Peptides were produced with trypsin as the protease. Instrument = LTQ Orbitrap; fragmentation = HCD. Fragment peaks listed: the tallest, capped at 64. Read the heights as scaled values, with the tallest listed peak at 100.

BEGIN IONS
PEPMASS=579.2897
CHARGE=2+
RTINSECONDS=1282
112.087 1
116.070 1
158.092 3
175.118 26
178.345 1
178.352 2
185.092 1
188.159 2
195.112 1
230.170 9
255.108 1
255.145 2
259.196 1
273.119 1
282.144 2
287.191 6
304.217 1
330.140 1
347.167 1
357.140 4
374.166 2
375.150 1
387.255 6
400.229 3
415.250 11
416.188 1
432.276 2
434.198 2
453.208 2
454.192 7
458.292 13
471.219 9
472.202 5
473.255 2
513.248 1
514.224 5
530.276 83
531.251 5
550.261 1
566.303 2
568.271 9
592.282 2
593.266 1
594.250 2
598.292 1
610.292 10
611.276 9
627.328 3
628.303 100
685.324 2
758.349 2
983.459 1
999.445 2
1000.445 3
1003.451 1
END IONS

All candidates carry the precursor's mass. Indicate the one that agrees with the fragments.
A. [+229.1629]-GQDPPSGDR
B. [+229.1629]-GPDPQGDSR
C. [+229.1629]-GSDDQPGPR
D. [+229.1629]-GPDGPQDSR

A, sequence [+229.1629]-GQDPPSGDR. Count of matched b and y ions: 10 for A, 4 for B, 3 for C and 3 for D.

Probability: 0.99
Fragment ions:
- 112.09: imm. R-NH3
- 158.09: y1-NH3
- 175.12: y1
- 185.09: int(PS)
- 195.11: int(PP)
- 230.17: whole tag
- 259.20: a1
- 273.12: y2-NH3
- 282.14: int(PPS)
- 287.19: b1
- 330.14: y3-NH3
- 347.17: y3
- 357.14: int(PSGD)
- 387.26: a2
- 415.25: b2
- 416.19: y4-H2O
- 434.20: y4
- 454.19: int(PPSGD)
- 513.25: b3-NH3
- 514.22: y5-NH3
- 530.28: b3
- 531.25: y5
- 611.28: y6-NH3
- 627.33: b4
- 628.30: y6
- 983.46: b8